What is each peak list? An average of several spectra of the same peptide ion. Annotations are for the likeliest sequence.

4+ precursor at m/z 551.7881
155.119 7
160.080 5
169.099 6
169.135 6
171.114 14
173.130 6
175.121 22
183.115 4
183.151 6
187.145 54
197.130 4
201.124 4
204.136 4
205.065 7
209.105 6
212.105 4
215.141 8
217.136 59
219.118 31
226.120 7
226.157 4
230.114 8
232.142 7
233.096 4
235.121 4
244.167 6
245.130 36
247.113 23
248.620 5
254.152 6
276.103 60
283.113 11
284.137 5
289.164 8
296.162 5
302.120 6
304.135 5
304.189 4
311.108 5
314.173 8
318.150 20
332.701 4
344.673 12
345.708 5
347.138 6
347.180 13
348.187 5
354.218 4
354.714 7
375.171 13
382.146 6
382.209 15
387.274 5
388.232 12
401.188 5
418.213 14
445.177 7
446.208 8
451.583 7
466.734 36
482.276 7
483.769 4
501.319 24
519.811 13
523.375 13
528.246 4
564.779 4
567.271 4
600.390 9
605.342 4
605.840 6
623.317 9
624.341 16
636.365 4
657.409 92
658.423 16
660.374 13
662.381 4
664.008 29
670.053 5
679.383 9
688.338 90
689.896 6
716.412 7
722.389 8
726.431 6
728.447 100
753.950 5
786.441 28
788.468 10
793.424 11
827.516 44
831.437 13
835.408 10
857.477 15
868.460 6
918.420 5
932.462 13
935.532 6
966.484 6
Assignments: a2 = 187.145, y17 3+ = 664.008, y1 = 175.121, y6 = 660.374, y7 = 788.468, b2 = 215.141, y8 = 935.532, y3 = 387.274, b2-H2O = 197.130
Assignment: TITIRDESESHFKTGDVLR (prob. 0.90)
Modified residues: none
Chemical formula: C94H154N28O33
Bonds covered: 6 of 18
Protein match: N(4)-acetylcytidine amidohydrolase (yqfB, P67603)
Protein positions: 22-40
Order not shown by the fragments: T1-I2, T3-H11, T14-D16, V17-L18

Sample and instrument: The sample analysed here came from Escherichia coli. Fragment ions were generated by HCD.